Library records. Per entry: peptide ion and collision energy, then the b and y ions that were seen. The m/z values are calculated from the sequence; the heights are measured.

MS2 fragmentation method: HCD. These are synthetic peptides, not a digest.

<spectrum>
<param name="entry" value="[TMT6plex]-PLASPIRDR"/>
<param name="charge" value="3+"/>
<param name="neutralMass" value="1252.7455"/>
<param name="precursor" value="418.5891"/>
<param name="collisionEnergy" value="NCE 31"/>
<mz>175.119 223.627 280.169 290.146 327.223 328.696 372.212 407.730 440.307 446.247 464.272 482.811 511.344 540.324 559.331 598.376 656.384 743.416 808.513 814.453 927.537</mz>
<intensity>100 3 3 13 5 23 9 13 57 3 13 9 85 79 3 56 12 7 4 7 4</intensity>
<ann>"y1" "y3 2+" "y4 2+" "y2" "b1" "y5 2+" "y6 2+" "y7 2+" "b2" "y3" "y8 2+" "b7 2+" "b3" "b8 2+" "y4" "b4" "y5" "y6" "b6" "y7" "y8"</ann>
</spectrum>

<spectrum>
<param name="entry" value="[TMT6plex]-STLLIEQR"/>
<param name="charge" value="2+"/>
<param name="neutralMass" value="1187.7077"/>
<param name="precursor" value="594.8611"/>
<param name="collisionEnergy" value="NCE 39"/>
<mz>175.119 303.178 317.202 418.250 432.220 531.334 545.304 644.418 658.388 757.502 771.472 872.520 886.545</mz>
<intensity>50 100 17 22 7 58 7 88 8 30 7 8 22</intensity>
<ann>"y1" "y2" "b1" "b2" "y3" "b3" "y4" "b4" "y5" "b5" "y6" "y7" "b6"</ann>
</spectrum>

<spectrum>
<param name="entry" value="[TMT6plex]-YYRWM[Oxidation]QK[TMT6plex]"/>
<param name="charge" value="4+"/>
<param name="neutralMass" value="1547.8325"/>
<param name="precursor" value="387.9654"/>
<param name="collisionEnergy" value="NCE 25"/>
<mz>356.703 376.276 449.742 497.279 504.334 523.260</mz>
<intensity>34 100 14 43 20 34</intensity>
<ann>"b3 2+" "y1" "b4 2+" "y5 2+" "y2" "b5 2+"</ann>
</spectrum>

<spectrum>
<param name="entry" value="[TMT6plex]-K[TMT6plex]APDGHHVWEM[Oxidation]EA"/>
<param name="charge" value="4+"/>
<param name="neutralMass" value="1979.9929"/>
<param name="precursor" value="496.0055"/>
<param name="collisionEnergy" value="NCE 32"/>
<mz>219.098 294.218 329.736 355.547 366.133 401.233 434.256 435.776 464.287 496.282 532.816 539.296 588.308 601.346 631.322 650.880 658.465 743.920 808.441 870.545 1064.625</mz>
<intensity>2 1 5 3 3 52 52 65 11 79 87 100 49 54 10 38 1 4 4 2 2</intensity>
<ann>"y2" "b1 2+" "b2 2+" "b6 3+" "y3" "b7 3+" "b8 3+" "b4 2+" "b5 2+" "b9 3+" "b6 2+" "b10 3+" "b11 3+" "b7 2+" "b12 3+" "b8 2+" "b2" "b9 2+" "b10 2+" "b4" "b6"</ann>
</spectrum>

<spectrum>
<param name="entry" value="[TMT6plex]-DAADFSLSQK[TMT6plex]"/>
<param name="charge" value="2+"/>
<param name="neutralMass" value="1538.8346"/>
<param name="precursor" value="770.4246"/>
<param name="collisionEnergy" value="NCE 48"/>
<mz>345.197 376.276 416.234 487.271 504.334 591.366 602.298 704.450 749.367 791.482 836.399 938.551 949.483</mz>
<intensity>100 24 40 18 5 10 78 3 13 2 10 1 2</intensity>
<ann>"b1" "y1" "b2" "b3" "y2" "y3" "b4" "y4" "b5" "y5" "b6" "y6" "b7"</ann>
</spectrum>